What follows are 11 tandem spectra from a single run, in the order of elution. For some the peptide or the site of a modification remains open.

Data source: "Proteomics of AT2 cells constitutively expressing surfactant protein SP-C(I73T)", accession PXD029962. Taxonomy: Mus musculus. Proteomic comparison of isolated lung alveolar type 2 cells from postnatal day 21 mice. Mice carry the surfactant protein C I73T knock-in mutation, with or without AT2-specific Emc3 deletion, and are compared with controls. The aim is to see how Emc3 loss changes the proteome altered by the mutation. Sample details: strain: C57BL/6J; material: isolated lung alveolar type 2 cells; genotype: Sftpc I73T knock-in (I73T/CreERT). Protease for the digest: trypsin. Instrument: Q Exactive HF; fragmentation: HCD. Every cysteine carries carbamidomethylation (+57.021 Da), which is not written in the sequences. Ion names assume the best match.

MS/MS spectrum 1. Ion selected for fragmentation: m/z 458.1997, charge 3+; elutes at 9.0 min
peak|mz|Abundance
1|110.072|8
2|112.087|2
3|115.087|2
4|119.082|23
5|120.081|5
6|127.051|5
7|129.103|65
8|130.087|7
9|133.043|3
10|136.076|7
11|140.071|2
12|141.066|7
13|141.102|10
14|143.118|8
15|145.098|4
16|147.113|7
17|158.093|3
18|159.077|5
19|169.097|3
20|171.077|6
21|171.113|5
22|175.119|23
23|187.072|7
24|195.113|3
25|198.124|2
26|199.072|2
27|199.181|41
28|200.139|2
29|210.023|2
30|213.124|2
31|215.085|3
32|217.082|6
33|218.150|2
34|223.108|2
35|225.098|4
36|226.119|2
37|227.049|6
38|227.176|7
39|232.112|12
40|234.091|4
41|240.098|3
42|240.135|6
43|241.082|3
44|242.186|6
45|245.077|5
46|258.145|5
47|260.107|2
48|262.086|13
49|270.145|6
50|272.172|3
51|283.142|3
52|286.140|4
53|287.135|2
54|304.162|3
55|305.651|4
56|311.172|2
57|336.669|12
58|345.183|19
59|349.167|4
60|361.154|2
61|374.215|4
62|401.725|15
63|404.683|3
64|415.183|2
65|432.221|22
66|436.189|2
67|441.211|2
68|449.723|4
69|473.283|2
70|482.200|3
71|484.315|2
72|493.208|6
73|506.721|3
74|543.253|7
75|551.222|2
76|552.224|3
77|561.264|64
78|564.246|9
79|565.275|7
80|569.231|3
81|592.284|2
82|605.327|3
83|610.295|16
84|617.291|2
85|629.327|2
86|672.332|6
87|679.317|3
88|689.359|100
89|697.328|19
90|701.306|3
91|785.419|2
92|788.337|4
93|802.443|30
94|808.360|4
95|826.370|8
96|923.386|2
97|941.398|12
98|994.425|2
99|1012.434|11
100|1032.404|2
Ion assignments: no assignments
Plausible peptides: no confident match

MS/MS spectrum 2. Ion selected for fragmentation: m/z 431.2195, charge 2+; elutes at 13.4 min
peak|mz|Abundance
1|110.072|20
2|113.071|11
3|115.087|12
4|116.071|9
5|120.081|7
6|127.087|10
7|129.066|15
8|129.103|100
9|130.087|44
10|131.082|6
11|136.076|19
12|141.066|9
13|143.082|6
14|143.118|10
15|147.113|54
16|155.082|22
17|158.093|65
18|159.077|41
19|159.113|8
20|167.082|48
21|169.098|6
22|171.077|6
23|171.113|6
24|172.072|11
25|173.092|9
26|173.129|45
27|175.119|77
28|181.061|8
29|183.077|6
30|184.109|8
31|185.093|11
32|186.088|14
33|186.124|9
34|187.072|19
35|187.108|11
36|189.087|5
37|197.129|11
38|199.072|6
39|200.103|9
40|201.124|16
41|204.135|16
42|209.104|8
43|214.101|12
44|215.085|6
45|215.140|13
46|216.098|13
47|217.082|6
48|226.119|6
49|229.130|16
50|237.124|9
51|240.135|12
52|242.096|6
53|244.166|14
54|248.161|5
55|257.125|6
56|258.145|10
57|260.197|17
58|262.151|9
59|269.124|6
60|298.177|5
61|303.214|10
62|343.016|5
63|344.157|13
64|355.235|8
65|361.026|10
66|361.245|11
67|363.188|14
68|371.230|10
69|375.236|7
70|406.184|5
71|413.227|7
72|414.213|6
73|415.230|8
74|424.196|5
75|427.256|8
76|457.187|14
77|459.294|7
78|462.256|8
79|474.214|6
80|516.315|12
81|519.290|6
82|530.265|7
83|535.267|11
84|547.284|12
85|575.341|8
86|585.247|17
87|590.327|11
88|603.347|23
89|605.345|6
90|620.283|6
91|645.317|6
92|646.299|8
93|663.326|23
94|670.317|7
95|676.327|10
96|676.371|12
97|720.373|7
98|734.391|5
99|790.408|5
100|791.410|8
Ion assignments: no assignments
Plausible peptides: no reliable match

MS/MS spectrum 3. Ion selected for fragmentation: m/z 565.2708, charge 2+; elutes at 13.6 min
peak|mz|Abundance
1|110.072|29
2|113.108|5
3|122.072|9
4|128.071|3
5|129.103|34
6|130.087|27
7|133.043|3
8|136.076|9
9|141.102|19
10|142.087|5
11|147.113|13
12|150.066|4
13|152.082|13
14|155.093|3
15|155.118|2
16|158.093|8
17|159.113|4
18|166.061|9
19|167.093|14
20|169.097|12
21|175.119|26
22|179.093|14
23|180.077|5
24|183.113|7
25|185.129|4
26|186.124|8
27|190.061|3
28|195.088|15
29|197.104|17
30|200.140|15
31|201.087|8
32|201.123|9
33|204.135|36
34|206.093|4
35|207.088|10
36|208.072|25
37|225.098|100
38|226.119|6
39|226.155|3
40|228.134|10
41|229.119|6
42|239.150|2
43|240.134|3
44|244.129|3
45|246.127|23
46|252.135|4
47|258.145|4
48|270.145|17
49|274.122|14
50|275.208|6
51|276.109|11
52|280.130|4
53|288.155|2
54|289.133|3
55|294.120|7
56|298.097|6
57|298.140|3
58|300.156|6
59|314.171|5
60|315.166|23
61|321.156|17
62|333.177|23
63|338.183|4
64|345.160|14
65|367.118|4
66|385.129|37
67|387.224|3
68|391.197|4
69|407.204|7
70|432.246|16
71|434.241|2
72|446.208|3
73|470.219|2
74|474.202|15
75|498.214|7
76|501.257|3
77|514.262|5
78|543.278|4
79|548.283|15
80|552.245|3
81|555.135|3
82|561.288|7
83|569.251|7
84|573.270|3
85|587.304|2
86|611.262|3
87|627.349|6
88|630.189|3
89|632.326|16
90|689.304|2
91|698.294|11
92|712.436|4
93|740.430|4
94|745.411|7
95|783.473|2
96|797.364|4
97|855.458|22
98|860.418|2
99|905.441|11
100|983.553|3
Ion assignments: no assignments
Plausible peptides: no reliable match

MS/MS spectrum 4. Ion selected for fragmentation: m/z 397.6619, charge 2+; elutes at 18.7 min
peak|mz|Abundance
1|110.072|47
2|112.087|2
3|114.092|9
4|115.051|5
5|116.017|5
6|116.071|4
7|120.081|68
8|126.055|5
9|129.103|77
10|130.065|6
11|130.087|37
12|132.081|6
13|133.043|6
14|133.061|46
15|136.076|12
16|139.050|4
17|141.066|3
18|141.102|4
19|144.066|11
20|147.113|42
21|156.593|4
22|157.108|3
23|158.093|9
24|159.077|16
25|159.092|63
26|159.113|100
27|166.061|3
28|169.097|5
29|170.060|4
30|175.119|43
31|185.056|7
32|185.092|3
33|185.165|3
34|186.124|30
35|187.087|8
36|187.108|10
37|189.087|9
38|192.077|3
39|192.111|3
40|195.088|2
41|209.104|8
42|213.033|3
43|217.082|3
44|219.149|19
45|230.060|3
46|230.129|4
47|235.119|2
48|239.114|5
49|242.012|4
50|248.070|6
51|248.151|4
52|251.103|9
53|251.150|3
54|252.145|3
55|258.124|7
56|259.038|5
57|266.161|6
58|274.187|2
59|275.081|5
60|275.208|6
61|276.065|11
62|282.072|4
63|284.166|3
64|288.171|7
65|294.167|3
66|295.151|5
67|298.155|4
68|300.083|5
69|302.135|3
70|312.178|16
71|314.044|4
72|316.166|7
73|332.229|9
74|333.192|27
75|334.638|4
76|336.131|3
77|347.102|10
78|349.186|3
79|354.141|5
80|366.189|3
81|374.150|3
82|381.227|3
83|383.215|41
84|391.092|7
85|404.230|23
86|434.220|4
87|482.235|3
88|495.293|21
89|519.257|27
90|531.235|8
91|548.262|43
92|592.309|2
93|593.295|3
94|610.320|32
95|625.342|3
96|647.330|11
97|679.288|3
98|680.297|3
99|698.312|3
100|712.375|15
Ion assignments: y1-H2O at 129.103; y1 at 147.113; y1-NH3 at 130.087; y5 at 519.257; b2 at 276.065; b3 at 347.102; immonium C(cam) at 133.043; a2 at 248.070; y6 at 679.288
Plausible peptides:
* DCAM(+15.99)GPK	25%
Likely interfering peptide: DTHKSEIAHR [z=3] - y1 at 175.119; b2 at 217.082; y2 at 312.178; b3 at 354.141; y3 at 383.215; b4 at 482.235; y5 at 625.342; b6 at 698.312; y6 at 712.375

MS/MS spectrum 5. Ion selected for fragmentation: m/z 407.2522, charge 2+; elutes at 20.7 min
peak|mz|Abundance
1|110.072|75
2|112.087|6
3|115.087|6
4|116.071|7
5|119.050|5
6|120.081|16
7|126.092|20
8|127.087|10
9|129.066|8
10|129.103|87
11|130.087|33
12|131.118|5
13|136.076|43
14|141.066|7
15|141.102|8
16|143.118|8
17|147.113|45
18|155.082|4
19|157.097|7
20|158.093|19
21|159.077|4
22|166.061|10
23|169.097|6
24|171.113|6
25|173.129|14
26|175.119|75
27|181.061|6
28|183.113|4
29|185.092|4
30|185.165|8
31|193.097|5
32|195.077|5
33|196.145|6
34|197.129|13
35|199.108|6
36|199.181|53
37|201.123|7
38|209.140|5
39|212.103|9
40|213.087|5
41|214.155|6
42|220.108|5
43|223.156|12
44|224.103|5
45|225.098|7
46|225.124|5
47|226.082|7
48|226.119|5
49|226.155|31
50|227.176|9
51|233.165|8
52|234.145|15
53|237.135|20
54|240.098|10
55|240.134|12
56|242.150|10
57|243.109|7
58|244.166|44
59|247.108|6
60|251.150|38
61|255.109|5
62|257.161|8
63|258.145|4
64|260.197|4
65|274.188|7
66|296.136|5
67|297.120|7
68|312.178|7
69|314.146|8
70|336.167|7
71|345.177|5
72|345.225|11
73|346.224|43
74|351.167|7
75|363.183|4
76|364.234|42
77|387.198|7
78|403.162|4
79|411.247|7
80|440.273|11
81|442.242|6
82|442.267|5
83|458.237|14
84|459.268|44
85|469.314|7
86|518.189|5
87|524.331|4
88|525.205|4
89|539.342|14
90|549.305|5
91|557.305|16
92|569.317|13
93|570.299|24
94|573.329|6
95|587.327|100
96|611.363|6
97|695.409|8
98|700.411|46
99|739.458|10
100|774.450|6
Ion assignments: y5 at 587.327; y1 at 175.119; a2 at 199.181; y6 at 700.411; y4 at 459.268; y5-NH3 at 570.299; y1-NH3 at 158.093; y3 at 345.225; b2 at 227.176; y2-NH3 at 257.161; int(QNA) at 314.146; y2 at 274.188; immonium R-NH3 at 112.087; y4-NH3 at 442.242
Plausible peptides:
* ILQNAVR	95%
Theoretical neutral mass: 812.4868 Da; Mass error: +3.7 ppm; Intensity explained: 28%; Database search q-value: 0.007; Order not fixed by the main ion series: none

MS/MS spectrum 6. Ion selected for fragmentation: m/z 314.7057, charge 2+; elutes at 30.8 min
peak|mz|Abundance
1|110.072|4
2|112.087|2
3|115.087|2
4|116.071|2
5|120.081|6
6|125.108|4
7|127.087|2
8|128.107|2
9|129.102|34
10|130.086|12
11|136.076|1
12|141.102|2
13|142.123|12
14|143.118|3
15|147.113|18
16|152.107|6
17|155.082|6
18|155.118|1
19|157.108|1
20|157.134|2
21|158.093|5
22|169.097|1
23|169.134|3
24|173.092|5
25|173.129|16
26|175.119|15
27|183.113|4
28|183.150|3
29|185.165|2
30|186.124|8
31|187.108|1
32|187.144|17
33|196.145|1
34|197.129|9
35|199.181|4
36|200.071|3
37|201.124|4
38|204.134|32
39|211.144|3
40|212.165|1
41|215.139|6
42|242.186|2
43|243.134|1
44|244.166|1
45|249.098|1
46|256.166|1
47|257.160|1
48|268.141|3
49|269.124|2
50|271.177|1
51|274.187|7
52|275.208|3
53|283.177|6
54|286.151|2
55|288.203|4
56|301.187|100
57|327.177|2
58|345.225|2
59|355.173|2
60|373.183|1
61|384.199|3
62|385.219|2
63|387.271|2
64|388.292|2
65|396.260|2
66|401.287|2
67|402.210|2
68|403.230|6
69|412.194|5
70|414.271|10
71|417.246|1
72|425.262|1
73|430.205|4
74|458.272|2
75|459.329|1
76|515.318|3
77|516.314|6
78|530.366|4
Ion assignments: no assignments
Plausible peptides: not identified

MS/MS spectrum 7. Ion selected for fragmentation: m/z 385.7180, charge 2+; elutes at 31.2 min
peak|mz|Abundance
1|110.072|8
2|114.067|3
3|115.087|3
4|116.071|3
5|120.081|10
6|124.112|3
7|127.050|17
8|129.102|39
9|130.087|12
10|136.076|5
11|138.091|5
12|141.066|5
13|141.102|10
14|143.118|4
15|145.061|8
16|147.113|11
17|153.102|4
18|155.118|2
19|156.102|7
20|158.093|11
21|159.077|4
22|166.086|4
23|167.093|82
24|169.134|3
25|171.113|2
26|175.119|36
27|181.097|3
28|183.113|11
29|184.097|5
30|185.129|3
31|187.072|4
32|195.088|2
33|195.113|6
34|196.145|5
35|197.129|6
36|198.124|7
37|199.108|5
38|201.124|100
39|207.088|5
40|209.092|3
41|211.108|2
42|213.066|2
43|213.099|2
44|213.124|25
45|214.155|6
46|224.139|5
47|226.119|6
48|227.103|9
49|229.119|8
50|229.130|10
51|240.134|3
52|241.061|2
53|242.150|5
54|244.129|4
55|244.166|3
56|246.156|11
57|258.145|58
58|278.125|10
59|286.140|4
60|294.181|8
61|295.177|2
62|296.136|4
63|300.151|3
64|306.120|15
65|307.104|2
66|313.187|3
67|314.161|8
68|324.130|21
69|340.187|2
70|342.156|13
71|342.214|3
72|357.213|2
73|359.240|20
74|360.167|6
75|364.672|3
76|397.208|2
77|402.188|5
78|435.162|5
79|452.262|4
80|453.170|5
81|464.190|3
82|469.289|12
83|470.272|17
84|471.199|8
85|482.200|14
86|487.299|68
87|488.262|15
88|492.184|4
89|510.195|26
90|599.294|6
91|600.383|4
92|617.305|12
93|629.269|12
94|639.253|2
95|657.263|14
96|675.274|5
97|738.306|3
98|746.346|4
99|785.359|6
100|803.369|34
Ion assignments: no assignments
Plausible peptides: no reliable match

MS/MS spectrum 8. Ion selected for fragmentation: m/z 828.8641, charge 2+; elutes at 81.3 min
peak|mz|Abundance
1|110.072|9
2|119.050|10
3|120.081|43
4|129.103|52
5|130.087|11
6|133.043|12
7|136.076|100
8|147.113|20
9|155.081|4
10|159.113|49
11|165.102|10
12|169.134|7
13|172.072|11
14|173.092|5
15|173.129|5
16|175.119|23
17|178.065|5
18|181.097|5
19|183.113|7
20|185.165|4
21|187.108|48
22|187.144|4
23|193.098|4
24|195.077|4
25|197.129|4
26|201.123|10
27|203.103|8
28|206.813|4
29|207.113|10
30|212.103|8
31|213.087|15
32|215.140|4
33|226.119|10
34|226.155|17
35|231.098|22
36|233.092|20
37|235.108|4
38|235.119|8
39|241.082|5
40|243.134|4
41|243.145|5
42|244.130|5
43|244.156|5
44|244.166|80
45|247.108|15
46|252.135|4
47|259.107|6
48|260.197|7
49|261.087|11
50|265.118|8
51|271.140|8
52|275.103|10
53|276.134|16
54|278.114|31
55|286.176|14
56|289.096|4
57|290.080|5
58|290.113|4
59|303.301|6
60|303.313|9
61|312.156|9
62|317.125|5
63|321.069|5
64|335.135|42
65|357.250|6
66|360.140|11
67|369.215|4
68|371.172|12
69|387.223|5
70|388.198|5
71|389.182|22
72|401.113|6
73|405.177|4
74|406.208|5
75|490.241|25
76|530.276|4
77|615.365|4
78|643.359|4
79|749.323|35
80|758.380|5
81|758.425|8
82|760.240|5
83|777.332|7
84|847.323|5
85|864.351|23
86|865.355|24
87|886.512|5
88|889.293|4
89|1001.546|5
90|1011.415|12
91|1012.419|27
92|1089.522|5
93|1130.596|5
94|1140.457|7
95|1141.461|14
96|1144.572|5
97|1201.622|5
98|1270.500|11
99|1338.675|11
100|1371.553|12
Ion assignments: no assignments
Plausible peptides: unknown
Seems to contain ions of: YNGVFQECCQAEDKGACLLPK [z=3] - y1 at 147.113; y2 at 244.166; b2 at 278.114; b3 at 335.135; y3 at 357.250; y7 at 758.425; y8 at 886.512; y9 at 1001.546; y11 at 1201.622

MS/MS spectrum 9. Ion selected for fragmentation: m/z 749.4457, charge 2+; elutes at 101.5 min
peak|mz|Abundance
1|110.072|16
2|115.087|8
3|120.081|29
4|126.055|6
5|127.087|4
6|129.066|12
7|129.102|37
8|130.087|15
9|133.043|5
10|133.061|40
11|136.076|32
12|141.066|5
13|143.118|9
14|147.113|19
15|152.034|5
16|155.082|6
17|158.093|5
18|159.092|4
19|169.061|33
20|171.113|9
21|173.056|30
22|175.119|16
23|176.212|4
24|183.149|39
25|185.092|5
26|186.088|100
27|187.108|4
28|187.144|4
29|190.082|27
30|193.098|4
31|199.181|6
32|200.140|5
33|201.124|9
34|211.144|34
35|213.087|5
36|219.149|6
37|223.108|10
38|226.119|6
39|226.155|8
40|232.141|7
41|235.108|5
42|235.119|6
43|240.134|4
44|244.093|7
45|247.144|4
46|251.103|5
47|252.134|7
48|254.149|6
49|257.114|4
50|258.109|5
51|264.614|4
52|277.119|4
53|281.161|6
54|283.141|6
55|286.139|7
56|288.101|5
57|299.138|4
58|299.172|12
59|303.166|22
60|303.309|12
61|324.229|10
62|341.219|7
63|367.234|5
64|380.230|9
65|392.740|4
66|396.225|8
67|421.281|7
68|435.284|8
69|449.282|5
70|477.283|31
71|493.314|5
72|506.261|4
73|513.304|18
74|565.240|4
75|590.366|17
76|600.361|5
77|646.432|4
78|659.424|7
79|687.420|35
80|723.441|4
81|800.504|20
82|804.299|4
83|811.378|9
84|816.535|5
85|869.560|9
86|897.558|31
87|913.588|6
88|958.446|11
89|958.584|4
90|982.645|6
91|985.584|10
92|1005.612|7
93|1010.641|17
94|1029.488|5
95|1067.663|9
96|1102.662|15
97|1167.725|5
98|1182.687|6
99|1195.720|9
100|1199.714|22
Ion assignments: no assignments
Plausible peptides: none found

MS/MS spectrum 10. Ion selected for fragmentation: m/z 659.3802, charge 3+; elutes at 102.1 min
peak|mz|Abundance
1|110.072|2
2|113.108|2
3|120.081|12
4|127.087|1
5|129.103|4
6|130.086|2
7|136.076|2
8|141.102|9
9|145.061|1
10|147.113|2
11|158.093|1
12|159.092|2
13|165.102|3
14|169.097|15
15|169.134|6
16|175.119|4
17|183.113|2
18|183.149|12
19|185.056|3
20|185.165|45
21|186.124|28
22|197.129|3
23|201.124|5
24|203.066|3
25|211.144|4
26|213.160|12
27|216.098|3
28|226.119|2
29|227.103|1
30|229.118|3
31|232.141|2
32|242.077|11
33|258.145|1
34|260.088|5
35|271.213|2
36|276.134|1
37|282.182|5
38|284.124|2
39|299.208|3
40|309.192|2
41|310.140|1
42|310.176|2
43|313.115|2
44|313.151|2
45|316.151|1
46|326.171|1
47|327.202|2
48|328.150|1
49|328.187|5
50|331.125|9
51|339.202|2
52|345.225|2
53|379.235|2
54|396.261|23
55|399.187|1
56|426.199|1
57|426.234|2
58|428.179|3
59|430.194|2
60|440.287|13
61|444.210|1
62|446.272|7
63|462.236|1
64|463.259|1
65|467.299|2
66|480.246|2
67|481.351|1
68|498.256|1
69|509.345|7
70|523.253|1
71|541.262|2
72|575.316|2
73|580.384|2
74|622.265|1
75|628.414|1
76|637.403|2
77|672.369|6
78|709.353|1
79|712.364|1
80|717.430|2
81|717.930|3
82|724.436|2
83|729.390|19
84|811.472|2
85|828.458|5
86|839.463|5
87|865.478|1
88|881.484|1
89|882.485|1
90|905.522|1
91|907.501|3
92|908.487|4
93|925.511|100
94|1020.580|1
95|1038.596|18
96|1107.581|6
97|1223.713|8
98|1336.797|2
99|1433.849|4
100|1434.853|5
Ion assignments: no assignments
Plausible peptides: no confident match

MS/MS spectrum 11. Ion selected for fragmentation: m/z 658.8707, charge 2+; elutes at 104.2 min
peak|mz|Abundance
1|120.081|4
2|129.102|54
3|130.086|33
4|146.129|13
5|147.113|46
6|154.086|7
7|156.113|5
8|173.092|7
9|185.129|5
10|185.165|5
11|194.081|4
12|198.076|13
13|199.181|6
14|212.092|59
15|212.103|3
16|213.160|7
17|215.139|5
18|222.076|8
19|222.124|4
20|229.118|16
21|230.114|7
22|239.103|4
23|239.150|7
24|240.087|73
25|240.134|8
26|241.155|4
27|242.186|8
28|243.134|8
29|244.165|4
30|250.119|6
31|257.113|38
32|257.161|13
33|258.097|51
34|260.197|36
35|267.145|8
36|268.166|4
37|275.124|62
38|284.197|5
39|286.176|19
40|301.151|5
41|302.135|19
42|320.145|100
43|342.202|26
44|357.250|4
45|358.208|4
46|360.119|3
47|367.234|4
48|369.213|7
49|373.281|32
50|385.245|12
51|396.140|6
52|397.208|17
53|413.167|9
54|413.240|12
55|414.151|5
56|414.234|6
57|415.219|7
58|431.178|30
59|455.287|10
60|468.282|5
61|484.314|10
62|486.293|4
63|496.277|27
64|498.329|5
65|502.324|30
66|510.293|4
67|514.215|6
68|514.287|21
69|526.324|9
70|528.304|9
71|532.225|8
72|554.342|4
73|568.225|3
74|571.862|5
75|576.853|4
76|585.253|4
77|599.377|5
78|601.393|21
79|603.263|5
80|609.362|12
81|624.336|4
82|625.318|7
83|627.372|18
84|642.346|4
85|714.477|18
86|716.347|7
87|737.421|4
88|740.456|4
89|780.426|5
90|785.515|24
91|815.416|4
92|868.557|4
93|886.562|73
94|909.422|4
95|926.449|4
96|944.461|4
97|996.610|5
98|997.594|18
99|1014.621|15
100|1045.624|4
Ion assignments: no assignments
Plausible peptides: none found